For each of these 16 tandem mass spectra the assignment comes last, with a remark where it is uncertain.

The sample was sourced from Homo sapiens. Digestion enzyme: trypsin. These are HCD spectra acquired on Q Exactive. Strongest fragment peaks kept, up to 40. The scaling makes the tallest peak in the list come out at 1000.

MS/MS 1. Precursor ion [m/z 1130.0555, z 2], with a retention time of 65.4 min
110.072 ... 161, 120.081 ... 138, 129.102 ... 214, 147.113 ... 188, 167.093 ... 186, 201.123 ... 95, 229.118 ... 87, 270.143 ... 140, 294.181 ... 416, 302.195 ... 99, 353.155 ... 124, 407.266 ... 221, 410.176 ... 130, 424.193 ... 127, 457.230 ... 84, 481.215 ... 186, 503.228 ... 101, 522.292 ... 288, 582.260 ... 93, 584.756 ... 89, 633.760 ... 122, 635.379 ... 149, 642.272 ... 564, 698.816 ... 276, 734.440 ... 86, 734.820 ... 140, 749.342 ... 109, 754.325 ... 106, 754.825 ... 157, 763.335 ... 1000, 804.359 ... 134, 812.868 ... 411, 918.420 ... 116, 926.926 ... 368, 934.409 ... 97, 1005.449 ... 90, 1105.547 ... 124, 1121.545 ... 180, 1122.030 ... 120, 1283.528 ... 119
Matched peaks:
imm H 110.072
imm F 120.081
y1-H2O 129.102
y1 147.113
internal-DL-CO 201.123
internal-DL 229.118
y2 294.181
internal-THN 353.155
y3 407.266
b3 410.176
internal-THNA 424.193
internal-DLEV 457.230
b4 481.215
b9++ 503.228
y4 522.292
b5 582.260
b10++ 584.756
b11-NH3++ 633.760
y5 635.379
b11++ 642.272
b12++ 698.816
y6 734.440
b13-H2O++ 754.325
b13-NH3++ 754.825
b13++ 763.335
b14-NH3++ 804.359
b14++ 812.868
b16-NH3++ 918.420
b16++ 926.926
b8 934.409
b9 1005.449
precursor-NH3++ 1121.545
b11 1283.528
Call: NTH[Carbamidomethyl]ATTHNAYDLEVIDIFK
Confidence: 60%
Other candidates: NTHATTH[Carbamidomethyl]NAYDLEVIDIFK (5%)
Positional isomers that this scan does not fully resolve.

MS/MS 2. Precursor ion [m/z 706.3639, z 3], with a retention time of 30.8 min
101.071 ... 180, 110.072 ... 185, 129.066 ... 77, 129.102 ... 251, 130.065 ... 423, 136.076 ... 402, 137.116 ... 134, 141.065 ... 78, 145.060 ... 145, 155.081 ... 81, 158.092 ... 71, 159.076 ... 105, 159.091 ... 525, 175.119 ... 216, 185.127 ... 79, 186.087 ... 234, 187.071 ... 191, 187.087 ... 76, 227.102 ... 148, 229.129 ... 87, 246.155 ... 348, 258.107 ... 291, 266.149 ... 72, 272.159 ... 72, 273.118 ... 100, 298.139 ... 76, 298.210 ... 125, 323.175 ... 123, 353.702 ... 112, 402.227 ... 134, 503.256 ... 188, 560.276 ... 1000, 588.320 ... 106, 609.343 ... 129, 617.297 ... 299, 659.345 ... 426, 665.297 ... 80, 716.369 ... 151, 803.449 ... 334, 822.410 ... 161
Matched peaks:
y1-H2O 137.116
a2 159.076
b2 187.071
b3 258.107
y8++ 353.702
y9++ 402.227
y7 609.343
y9 803.449
Call: GEAAPGPAPPAPEATPPPASAAGK[Label:13C(6)15N(2)]
Confidence: 60%

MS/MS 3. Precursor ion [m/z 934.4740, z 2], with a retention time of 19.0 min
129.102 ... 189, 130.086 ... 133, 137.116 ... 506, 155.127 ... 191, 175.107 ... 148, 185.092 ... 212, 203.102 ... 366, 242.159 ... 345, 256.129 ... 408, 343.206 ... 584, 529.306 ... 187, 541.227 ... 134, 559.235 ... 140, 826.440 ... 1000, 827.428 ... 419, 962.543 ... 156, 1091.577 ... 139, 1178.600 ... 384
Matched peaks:
y1-H2O 137.116
y1 155.127
a2 175.107
b2-H2O 185.092
b2 203.102
y2 242.159
b3-H2O 256.129
y3 343.206
y5 529.306
b6-H2O 559.235
y8 826.440
y9 962.543
y10 1091.577
Call: TTASSELSEK[Label:13C(6)15N(2)]PAESVTSK[Label:13C(6)15N(2)]
Confidence: 99%
Monoisotopic mass: 1866.9393 Da
Species: Homo sapiens

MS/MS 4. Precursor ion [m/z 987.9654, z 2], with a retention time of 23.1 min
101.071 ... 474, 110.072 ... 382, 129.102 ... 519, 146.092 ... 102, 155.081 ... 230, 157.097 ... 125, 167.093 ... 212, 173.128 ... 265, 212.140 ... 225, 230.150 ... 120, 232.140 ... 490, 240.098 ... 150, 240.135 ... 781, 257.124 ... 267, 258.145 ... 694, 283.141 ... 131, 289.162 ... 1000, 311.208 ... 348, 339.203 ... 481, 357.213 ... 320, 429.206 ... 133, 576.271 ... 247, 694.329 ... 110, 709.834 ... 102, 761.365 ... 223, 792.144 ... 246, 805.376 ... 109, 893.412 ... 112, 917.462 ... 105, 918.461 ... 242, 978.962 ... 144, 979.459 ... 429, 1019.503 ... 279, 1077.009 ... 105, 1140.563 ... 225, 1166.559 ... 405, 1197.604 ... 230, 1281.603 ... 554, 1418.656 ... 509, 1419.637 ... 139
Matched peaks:
imm Q 101.071
imm H 110.072
b2-H2O 155.081
y2 232.140
b3-H2O 283.141
b4 429.206
y5 576.271
b6 694.329
y12++ 709.834
y7 805.376
y15-NH3++ 893.412
y8 918.461
precursor-H2O++ 978.962
precursor-NH3++ 979.459
y9 1019.503
y10 1166.559
y11 1281.603
y12 1418.656
Call: ATQQQHDFTLTQTAD[Carbamidomethyl]GR
Confidence: 60%

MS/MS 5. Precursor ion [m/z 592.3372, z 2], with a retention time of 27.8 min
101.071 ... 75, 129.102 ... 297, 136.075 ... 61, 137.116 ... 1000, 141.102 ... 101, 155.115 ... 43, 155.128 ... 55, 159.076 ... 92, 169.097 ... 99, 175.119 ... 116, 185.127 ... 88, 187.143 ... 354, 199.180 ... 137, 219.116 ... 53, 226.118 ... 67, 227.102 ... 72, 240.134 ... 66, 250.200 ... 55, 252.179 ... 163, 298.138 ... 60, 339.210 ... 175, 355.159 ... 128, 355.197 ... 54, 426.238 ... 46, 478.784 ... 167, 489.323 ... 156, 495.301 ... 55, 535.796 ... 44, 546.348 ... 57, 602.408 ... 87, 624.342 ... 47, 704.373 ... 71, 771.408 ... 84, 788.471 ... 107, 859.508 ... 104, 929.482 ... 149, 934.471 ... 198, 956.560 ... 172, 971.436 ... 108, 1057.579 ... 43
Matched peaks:
imm Y 136.075
y1-H2O 137.116
y1 155.128
b2 250.200
y2 252.179
y3 339.210
y5 495.301
y9++ 535.796
y6 624.342
y7 771.408
y8 934.471
Call: IK[Label:13C(6)15N(2)]YFEGVSPK[Label:13C(6)15N(2)]
Confidence: 99%
Monoisotopic mass: 1182.6620 Da
Species: Homo sapiens

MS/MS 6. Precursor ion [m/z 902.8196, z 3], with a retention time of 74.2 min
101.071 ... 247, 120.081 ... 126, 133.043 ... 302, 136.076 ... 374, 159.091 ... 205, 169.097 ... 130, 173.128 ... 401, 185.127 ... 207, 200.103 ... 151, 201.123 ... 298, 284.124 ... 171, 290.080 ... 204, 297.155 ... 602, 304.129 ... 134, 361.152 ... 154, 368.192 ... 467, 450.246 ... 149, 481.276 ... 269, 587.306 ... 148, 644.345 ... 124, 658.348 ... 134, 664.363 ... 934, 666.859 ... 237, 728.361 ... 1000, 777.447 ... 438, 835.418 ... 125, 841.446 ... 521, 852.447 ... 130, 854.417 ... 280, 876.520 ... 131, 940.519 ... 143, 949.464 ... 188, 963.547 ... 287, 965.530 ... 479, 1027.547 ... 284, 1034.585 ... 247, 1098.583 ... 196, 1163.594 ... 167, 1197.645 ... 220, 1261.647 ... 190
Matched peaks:
imm Q 101.071
imm Y 136.076
imm W 159.091
y1 185.127
internal-PGE 284.124
internal-PAQ 297.155
internal-PAQA 368.192
internal-PAQAI 481.276
b12-NH3++ 658.348
y6-CH4SO 664.363
b12++ 666.859
y6 728.361
y7-CH4SO 777.447
b7-NH3 835.418
y7 841.446
b7 852.447
y8-CH4SO 876.520
y8 940.519
y9-CH4SO 963.547
b8 965.530
y9 1027.547
y10-CH4SO 1034.585
y10 1098.583
y11-CH4SO 1197.645
y11 1261.647
Call: SK[Label:13C(6)15N(2)]QNWSLLPAQAIYASVLPGELM[Oxidation]R[Label:13C(6)15N(4)]
Confidence: 65%
Other candidates: SK[Label:13C(6)15N(2)]QNWSLLPAQAIYASVLP[Oxidation]GELMR[Label:13C(6)15N(4)] (25%)
Positional isomers that this scan does not fully resolve.
Species: Homo sapiens

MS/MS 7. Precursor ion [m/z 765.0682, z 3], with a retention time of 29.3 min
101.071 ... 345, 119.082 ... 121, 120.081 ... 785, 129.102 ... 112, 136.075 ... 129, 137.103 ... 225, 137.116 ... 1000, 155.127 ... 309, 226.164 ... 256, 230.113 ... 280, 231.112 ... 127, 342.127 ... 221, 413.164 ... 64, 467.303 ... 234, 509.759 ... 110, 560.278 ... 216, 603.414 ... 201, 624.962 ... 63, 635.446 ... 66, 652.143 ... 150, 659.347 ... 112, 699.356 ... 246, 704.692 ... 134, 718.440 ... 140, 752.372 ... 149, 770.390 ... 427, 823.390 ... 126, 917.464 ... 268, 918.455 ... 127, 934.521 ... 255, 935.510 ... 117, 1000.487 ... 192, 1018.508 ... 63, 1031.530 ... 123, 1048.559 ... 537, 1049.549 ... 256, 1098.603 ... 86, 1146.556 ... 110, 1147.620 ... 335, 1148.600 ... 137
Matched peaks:
imm Q 101.071
imm F 120.081
y1-H2O 137.116
y1 155.127
y2 226.164
internal-TQ 230.113
y5 467.303
b9++ 509.759
y6 603.414
b6 699.356
y7 718.440
b7-H2O 752.372
b7 770.390
b8 917.464
y9 934.521
b9-H2O 1000.487
b9 1018.508
y10-NH3 1031.530
y10 1048.559
b10 1146.556
y11 1147.620
Call: K[Label:13C(6)15N(2)]TC[Carbamidomethyl]TTVAFTQVNSEDK[Label:13C(6)15N(2)]GALAK[Label:13C(6)15N(2)]
Confidence: 99%
Monoisotopic mass: 2292.1846 Da
Species: Homo sapiens

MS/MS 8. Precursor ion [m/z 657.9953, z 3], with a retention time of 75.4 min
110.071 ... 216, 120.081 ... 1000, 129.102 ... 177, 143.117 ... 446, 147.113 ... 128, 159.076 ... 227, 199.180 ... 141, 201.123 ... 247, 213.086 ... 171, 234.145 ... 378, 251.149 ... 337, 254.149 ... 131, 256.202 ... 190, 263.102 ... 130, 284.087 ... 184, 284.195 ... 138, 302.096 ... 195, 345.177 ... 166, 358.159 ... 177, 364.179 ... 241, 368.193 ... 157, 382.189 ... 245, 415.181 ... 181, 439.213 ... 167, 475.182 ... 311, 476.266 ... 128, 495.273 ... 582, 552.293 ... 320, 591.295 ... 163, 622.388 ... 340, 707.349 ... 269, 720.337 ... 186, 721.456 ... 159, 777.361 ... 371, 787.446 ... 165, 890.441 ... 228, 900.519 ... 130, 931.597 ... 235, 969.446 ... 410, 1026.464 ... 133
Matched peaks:
imm H 110.071
imm F 120.081
y1-H2O 129.102
y1 147.113
internal-PD 213.086
y2 234.145
b2 251.149
internal-DF 263.102
internal-E[Carbamidomethyl]D-H2O 284.087
internal-E[Carbamidomethyl]D 302.096
y3-H2O 345.177
internal-DIE 358.159
b3-H2O 364.179
b3 382.189
internal-LE[Carbamidomethyl]D 415.181
internal-PDFD 475.182
y4 476.266
b4 495.273
y5 591.295
b6 707.349
y6 777.361
y7 890.441
b8 969.446
Call: HLMLPDFDLLE[Carbamidomethyl]DIESK
Confidence: 70%

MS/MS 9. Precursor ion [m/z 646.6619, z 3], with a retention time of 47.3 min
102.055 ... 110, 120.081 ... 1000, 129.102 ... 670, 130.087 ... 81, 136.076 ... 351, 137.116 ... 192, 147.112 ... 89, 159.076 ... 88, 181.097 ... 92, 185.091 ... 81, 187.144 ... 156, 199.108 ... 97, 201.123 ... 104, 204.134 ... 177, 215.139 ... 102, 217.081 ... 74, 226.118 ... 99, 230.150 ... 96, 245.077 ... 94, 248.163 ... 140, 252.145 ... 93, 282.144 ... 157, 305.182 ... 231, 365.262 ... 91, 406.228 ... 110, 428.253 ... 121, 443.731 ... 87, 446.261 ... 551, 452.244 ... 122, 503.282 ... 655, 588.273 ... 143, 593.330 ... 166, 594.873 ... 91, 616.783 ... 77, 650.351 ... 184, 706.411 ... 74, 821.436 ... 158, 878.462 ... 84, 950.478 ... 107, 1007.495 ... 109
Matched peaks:
imm E 102.055
imm F 120.081
y1-H2O 129.102
y1-NH3 130.087
y1 147.112
b2-H2O 226.118
y2-H2O 230.150
y2 248.163
y4-H2O 428.253
y4 446.261
y5 593.330
b10++ 616.783
y6 706.411
y7 821.436
y8 950.478
Call: KDEKTD[Carbamidomethyl]TLEDLFPTTK
Confidence: 10%
Other candidates: KDE[Carbamidomethyl]KTDTLEDLFPTTK (10%); KDEK[Carbamidomethyl]TDTLEDLFPTTK (5%); KDEKTDTLE[Carbamidomethyl]DLFPTTK (5%)
Positional isomers that this scan does not fully resolve.

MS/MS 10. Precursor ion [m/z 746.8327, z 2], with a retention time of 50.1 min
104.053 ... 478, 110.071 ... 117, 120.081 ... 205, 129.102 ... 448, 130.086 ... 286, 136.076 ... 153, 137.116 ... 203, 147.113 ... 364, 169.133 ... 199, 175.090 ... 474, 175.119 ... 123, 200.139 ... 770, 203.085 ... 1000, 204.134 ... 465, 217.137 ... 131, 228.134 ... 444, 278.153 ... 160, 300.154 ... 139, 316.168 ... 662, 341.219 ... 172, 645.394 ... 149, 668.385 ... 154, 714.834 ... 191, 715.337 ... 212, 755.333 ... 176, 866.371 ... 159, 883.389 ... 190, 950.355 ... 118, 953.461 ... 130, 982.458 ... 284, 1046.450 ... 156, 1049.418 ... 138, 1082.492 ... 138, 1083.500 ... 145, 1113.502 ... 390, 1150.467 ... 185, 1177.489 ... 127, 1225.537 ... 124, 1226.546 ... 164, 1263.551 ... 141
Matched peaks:
imm M 104.053
imm F 120.081
y1-H2O 129.102
y1-NH3 130.086
y1 147.113
a2 175.090
internal-VQ-CO 200.139
b2 203.085
y2 204.134
internal-VQ 228.134
b3 316.168
precursor-CH4SO++ 714.834
precursor-CH4SO++ 13C 715.337
y7-CH4SO 755.333
y8-CH4SO 883.389
y9-CH4SO 982.458
y9 1046.450
y10-CH4SO 1113.502
y10 1177.489
b11-CH4SO 1225.537
b11-CH4SO 13C 1226.546
Call: MAIMVQSPM[Oxidation]FDGK + a sodium ion in place of a proton (+21.982 Da) (site open)
Confidence: 40%

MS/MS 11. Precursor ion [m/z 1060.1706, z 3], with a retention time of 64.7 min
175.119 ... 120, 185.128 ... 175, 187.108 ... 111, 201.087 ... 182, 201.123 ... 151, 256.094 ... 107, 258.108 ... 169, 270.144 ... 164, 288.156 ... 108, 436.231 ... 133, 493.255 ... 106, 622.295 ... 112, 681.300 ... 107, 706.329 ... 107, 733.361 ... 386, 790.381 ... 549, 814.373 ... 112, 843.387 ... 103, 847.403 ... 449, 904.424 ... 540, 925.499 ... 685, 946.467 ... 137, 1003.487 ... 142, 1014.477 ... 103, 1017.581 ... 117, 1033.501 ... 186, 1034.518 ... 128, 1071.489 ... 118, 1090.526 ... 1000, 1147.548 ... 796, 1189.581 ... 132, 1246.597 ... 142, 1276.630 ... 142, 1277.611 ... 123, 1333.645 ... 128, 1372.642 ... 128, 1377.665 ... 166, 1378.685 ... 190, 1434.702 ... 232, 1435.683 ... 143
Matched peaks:
y1 175.119
internal-LA 185.128
internal-SV 187.108
internal-AE 201.087
internal-SL 201.123
internal-EQ 258.108
internal-SSL-H2O 270.144
internal-SSL 288.156
y3 436.231
y8-H2O++ 493.255
y4 622.295
b7 681.300
y6 790.381
b17-H2O++ 814.373
y7 904.424
y8 1003.487
b10 1014.477
y9 1090.526
y10 1147.548
y11 1246.597
y12 1333.645
b14 1372.642
y13 1434.702
Call: TEQGGAHFSVSSLAEGSVTSVGSVNPAE[Carbamidomethyl]NFR
Confidence: 30%
Other candidates: TEQGGAHFSVSSLAE[Carbamidomethyl]GSVTSVGSVNPAENFR (5%)
Positional isomers that this scan does not fully resolve.

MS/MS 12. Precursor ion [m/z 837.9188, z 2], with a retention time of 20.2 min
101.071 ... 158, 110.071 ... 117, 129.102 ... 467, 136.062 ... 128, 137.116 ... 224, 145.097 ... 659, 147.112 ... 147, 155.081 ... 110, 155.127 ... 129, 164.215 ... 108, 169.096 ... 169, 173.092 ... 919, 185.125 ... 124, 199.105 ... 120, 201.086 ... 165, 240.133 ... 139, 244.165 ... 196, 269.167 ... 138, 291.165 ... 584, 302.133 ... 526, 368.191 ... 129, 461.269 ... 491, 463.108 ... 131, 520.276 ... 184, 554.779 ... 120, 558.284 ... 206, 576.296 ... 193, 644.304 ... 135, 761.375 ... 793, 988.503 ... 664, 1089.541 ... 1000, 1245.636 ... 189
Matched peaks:
imm Q 101.071
y1-H2O 129.102
a2 145.097
y1 147.112
b2-H2O 155.081
b2 173.092
internal-AE 201.086
y3 291.165
b3 302.133
y5 461.269
y6-H2O 558.284
y6 576.296
y8 761.375
y10 988.503
y11 1089.541
y13 1245.636
Call: TAEAGGVTGK[Acetyl]GQDGIGSK
Confidence: 90%
Monoisotopic mass: 1673.8220 Da
Species: Homo sapiens

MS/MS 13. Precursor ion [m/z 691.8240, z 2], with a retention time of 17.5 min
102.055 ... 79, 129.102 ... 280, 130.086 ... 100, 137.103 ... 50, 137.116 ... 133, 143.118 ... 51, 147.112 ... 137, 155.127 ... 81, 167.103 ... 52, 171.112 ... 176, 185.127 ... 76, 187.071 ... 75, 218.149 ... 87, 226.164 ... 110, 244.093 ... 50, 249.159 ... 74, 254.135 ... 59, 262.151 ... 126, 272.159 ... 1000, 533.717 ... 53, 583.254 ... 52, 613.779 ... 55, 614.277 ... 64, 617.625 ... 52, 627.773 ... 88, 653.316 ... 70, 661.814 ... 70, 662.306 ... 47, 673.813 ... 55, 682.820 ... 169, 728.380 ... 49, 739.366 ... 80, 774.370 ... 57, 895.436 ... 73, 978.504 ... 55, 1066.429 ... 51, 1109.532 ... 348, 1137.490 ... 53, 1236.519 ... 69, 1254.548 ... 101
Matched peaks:
imm E 102.055
y1-H2O 129.102
y1-NH3 130.086
y1 147.112
y2 218.149
b10++ 533.717
b11++ 583.254
y12++ 627.773
precursor-H2O++ 682.820
y7 739.366
b10 1066.429
b12 1236.519
y12 1254.548
Call: KGDEVDGVDEVAK + a sodium ion in place of a proton (+21.982 Da) (site open)
Confidence: 40%

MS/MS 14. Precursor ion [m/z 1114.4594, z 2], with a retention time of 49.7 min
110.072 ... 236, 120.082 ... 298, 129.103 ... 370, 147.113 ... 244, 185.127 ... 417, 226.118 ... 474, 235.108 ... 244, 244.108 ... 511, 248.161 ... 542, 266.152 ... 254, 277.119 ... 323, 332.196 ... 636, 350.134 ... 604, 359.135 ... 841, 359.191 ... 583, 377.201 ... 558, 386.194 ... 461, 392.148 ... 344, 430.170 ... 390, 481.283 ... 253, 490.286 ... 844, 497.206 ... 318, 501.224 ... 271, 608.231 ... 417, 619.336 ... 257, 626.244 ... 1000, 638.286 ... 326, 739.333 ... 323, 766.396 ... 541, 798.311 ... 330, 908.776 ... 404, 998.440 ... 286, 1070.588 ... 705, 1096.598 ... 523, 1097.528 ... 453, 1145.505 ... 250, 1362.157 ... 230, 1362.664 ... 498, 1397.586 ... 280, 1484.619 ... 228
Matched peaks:
imm H 110.072
imm F 120.082
b2 244.108
internal-DFS 350.134
b3 359.135
y3 386.194
b4 430.170
y4 501.224
y5 638.286
y6 798.311
y8 998.440
y9 1145.505
y11 1397.586
y12 1484.619
Call: GWDAQWSHDFSLC[Carbamidomethyl]HDC[Carbamidomethyl]AK[Label:13C(6)15N(2)]
Confidence: 99%
Monoisotopic mass: 2226.9091 Da
Species: Homo sapiens

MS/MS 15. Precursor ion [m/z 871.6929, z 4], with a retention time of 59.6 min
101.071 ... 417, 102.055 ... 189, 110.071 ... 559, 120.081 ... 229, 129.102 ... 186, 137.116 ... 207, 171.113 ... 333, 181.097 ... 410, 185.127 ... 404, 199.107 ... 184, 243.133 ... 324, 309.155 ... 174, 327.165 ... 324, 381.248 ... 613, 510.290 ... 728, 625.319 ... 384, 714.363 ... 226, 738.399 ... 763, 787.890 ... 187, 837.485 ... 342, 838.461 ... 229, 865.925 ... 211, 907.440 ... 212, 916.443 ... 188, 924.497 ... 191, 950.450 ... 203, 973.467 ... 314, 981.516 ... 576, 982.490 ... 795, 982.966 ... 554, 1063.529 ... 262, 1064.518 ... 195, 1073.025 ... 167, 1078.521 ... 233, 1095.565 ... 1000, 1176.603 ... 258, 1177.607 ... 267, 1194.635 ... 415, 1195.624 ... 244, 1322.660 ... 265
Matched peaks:
imm Q 101.071
imm E 102.055
imm H 110.071
imm F 120.081
internal-PT-CO 171.113
internal-PT-H2O 181.097
y1 185.127
internal-PT 199.107
b2 243.133
internal-PTQ-H2O 309.155
internal-PTQ 327.165
y3 381.248
y4 510.290
y5 625.319
b12++ 714.363
y6 738.399
b13++ 787.890
y7 837.485
b15-H2O++ 865.925
b16-H2O++ 916.443
y8 924.497
b8 950.450
b17-H2O++ 973.467
y9 981.516
b17++ 982.490
b9 1063.529
b19-NH3++ 1073.025
y10-NH3 1078.521
y10 1095.565
b10 1176.603
y11-NH3 1177.607
y11 1194.635
Call: IEIHEQEAILHNFSSTNPTQVNGSVIDEPVR[Label:13C(6)15N(4)]
Confidence: 99%
Monoisotopic mass: 3482.7305 Da
Species: Homo sapiens

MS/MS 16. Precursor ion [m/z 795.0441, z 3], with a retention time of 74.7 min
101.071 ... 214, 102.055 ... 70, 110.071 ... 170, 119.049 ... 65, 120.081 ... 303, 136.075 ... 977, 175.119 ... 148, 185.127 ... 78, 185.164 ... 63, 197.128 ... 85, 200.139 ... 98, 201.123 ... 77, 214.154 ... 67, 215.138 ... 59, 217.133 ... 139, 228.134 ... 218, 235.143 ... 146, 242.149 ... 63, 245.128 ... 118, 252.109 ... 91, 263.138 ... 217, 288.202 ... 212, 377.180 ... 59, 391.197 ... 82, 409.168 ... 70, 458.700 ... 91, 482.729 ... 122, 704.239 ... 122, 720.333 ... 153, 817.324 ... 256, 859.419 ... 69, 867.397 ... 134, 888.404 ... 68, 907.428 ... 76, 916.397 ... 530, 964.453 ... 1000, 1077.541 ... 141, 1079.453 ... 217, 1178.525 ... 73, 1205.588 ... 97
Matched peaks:
imm Q 101.071
imm E 102.055
imm H 110.071
imm F 120.081
imm Y 136.075
y1 175.119
internal-VQ-CO 200.139
internal-QL-CO 214.154
internal-PF-CO 217.133
internal-VQ 228.134
internal-VY-CO 235.143
internal-QL 242.149
internal-PF 245.128
b2 252.109
internal-VY 263.138
y2 288.202
internal-YVQ 391.197
b6++ 409.168
b7++ 458.700
y7++ 482.729
b5 704.239
y5 720.333
b6 817.324
y6 867.397
a7 888.404
b7 916.397
y7 964.453
y8 1077.541
b8 1079.453
b9 1178.525
y9 1205.588
Call: HNYEC[Carbamidomethyl]LVYVQLPFMED[Carbamidomethyl]LR
Confidence: 35%
Other candidates: HNYEC[Carbamidomethyl]LVYVQLPFME[Carbamidomethyl]DLR (30%); HNYEC[Carbamidomethyl]LVYVQLPFM[Carbamidomethyl]EDLR (5%)
Positional isomers that this scan does not fully resolve.